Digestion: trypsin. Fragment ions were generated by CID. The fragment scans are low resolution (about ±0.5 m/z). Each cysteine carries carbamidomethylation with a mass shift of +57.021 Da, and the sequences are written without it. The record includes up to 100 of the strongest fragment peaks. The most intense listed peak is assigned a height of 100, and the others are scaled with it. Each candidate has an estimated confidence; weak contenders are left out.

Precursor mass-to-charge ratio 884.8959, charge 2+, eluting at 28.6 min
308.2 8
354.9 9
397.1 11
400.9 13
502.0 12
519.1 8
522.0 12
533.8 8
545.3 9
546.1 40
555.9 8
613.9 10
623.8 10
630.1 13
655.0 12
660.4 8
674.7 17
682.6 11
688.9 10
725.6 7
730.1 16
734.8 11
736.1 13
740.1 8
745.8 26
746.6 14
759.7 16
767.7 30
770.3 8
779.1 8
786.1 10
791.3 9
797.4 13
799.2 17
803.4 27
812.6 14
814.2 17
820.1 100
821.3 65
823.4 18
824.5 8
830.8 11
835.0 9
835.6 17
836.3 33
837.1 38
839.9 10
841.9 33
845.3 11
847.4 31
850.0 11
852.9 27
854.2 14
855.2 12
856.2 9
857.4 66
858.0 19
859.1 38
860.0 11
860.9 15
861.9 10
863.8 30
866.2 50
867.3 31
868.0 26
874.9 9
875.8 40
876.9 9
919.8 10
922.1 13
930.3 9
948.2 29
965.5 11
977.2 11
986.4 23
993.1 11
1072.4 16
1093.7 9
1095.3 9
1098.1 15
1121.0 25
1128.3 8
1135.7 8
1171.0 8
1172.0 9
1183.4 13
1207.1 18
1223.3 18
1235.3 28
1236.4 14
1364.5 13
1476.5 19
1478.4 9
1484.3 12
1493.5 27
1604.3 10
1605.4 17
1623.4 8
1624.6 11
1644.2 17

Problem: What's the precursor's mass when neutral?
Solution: Evaluating 2 × (m/z − 1.00728) gives 1767.777 Da.

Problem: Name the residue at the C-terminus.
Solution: K, lysine.

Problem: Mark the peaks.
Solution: y7 847.4, y8 948.2, y9 1095.3, y10 1223.3, y13++ 820.1, b4 546.1, b6 821.3, b7 922.1, b10 1235.3, b11 1364.5, b12 1493.5, y8-H2O 930.3, b12-NH3 1476.5, p-H2O++ 875.8, b10 isotope 1236.4

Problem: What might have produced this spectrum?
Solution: {"ERMEQFTAQNEEEK": "99%"}

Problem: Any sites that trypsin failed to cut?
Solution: 1: after R2.

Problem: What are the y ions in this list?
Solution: y7, y8, y9, y10 and y13.